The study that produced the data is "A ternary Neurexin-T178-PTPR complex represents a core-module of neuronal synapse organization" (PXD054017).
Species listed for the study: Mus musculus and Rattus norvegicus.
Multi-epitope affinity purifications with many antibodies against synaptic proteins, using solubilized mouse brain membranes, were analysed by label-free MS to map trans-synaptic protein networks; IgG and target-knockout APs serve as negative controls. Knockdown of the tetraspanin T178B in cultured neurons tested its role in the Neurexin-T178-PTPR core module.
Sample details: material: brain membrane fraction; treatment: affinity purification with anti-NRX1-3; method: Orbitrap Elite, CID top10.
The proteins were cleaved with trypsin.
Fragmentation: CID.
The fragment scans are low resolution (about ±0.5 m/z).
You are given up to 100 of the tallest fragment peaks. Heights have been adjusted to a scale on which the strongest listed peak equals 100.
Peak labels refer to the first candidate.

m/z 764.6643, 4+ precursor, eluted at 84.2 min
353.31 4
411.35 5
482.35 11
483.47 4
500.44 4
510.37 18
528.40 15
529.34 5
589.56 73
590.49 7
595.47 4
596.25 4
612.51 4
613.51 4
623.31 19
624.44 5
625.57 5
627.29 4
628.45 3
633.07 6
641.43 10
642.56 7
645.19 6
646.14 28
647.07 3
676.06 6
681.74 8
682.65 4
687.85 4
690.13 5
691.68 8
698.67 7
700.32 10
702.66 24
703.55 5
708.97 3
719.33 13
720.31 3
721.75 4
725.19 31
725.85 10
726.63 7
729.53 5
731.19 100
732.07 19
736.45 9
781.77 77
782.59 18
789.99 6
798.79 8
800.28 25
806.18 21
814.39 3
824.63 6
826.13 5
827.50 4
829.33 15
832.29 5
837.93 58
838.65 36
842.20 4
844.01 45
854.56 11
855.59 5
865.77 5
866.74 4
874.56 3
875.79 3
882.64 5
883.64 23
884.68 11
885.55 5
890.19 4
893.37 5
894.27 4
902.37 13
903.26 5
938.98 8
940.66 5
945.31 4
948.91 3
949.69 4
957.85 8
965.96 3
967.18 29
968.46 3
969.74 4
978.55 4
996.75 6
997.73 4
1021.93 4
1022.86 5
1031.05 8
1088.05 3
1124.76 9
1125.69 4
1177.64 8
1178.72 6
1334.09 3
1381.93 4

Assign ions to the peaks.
{"b5-H2O": 510.37, "b5": 528.40, "b5 M+1": 529.34, "y12++": 589.56, "b6-H2O": 623.31, "b6-H2O M+1": 624.44, "b6": 641.43, "y13++": 646.14, "b12++": 691.68, "y7": 700.32, "y14++": 702.66, "y21+++": 725.19, "y15++": 731.19, "b7-H2O": 736.45, "y16++": 781.77, "b14++": 798.79, "y23+++": 806.18, "y17++": 837.93, "b8 or b16++": 883.64, "y18++": 902.37, "y27+++": 938.98, "y19-H2O++": 957.85, "b9": 996.75, "b9 M+1": 997.73, "b10": 1124.76, "b10 M+1": 1125.69, "y12": 1177.64, "b12": 1381.93}

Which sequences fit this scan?
ELEGVILELQEQLTGLIPGDHAPLAQGSK [0.99]

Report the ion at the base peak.
The peak at m/z 731.19 is assigned to y15++, which represents the last 15 residues (GLIPGDHAPLAQGSK), charge 2+.

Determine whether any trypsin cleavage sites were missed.
Zero.

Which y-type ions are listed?
y7, y12, y13, y14, y15, y16, y17, y18, y21, y23 and y27.

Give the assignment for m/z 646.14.
At m/z 646.14 the ion is y13++, which denotes the last 13 residues (IPGDHAPLAQGSK), charge 2+.